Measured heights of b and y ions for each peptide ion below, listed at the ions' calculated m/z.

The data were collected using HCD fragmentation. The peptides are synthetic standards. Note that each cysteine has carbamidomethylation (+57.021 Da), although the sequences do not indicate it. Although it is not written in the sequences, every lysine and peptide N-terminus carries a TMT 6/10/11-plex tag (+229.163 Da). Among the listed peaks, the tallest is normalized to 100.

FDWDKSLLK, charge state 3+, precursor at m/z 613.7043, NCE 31
1. 376.2757,"10" <y1>
2. 377.2386,"7" <b1>
3. 489.3598,"11" <y2>
4. 492.2656,"42" <b2>
5. 523.8705,"100" <y5^2>
6. 575.8185,"10" <b5^2>
7. 581.3840,"18" <y6^2>
8. 602.4438,"6" <y3>
9. 619.3345,"7" <b6^2>
10. 674.4236,"64" <y7^2>
11. 675.8765,"17" <b7^2>
12. 678.3448,"2" <b3>
13. 689.4759,"8" <y4>
14. 731.9371,"18" <y8^2>
15. 732.4186,"20" <b8^2>
16. 793.3718,"49" <b4>

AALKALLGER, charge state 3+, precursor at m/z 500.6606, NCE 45
1. 175.1190,"100" <y1>
2. 181.0951,"1" <y3^2>
3. 301.2073,"37" <b1>
4. 304.1616,"5" <y2>
5. 361.1830,"15" <y3>
6. 372.2444,"45" <b2>
7. 421.7968,"76" <b4^2>
8. 457.3154,"83" <b5^2>
9. 474.2671,"16" <y4>
10. 485.3285,"28" <b3>
11. 508.3267,"4" <y7^2>
12. 513.8574,"42" <b6^2>
13. 564.8687,"5" <y8^2>
14. 570.3995,"10" <b7^2>
15. 587.3511,"13" <y5>
16. 598.9102,"8" <b8^2>
17. 600.3873,"13" <y9^2>
18. 658.3882,"23" <y6>
19. 663.4315,"8" <b9^2>
20. 842.5864,"4" <b4>
21. 913.6235,"2" <b5>
22. 1015.6461,"4" <y7>
23. 1128.7302,"3" <y8>

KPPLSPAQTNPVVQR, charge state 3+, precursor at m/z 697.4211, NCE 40
1. 175.1190,"37" <y1>
2. 294.2177,"32" <b1^2>
3. 299.6872,"4" <y5^2>
4. 303.1775,"11" <y2>
5. 342.7441,"33" <b2^2>
6. 391.2704,"5" <b3^2>
7. 402.2459,"14" <y3>
8. 447.8125,"49" <b4^2>
9. 491.3285,"57" <b5^2>
10. 501.3144,"6" <y4>
11. 539.8549,"5" <b6^2>
12. 555.3067,"4" <y10^2>
13. 575.3734,"26" <b7^2>
14. 587.4281,"100" <b1>
15. 598.3671,"60" <y5>
16. 639.4027,"25" <b8^2>
17. 684.4809,"5" <b2>
18. 689.9266,"12" <b9^2>
19. 712.4100,"25" <y6>
20. 746.9481,"16" <b10^2>
21. 752.4175,"13" <y14^2>
22. 795.4744,"2" <b11^2>
23. 813.4577,"36" <y7>
24. 894.6177,"11" <b4>
25. 941.5163,"22" <y8>
26. 981.6497,"13" <b5>
27. 1012.5534,"24" <y9>
28. 1109.6062,"55" <y10>
29. 1149.7396,"3" <b7>
30. 1196.6382,"26" <y11>
31. 1309.7223,"7" <y12>
32. 1406.7750,"11" <y13>
33. 1503.8278,"27" <y14>

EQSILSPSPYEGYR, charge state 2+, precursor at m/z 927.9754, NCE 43
1. 175.1190,"55" <y1>
2. 338.1823,"7" <y2>
3. 359.2128,"80" <b1>
4. 395.2037,"70" <y3>
5. 487.2714,"64" <b2>
6. 524.2463,"7" <y4>
7. 574.3034,"100" <b3>
8. 687.3875,"61" <b4>
9. 784.3624,"17" <y6>
10. 800.4716,"34" <b5>
11. 871.3945,"4" <y7>
12. 887.5035,"23" <b6>
13. 968.4472,"20" <y8>
14. 1055.4792,"14" <y9>
15. 1071.5884,"7" <b8>
16. 1168.5634,"12" <y10>
17. 1281.6473,"3" <y11>
18. 1368.6794,"7" <y12>
19. 1496.7380,"4" <y13>

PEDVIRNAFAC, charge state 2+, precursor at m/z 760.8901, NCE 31
1. 179.0485,"36" <y1>
2. 250.0856,"30" <y2>
3. 397.1540,"10" <y3>
4. 456.2656,"25" <b2>
5. 468.1911,"1" <y4>
6. 470.2767,"21" <b6^2>
7. 527.2982,"19" <b7^2>
8. 562.8167,"18" <b8^2>
9. 571.2925,"100" <b3>
10. 582.2341,"2" <y5>
11. 636.3509,"48" <b9^2>
12. 670.3609,"17" <b4>
13. 671.8694,"100" <b10^2>
14. 738.3351,"10" <y6>
15. 783.4450,"21" <b5>
16. 851.4193,"6" <y7>
17. 950.4877,"63" <y8>
18. 1065.5146,"15" <y9>
19. 1124.6261,"2" <b8>
20. 1194.5571,"4" <y10>
21. 1271.6946,"3" <b9>
22. 1342.7317,"3" <b10>

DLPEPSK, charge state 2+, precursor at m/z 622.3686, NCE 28
1. 345.1971,"71" <b1>
2. 376.2757,"10" <y1>
3. 393.7316,"3" <y5^2>
4. 450.2736,"5" <y6^2>
5. 458.2812,"100" <b2>
6. 463.3078,"2" <y2>
7. 555.3340,"3" <b3>
8. 560.3605,"66" <y3>
9. 684.3766,"32" <b4>
10. 689.4031,"4" <y4>
11. 786.4559,"57" <y5>
12. 868.4614,"2" <b6>
13. 899.5400,"14" <y6>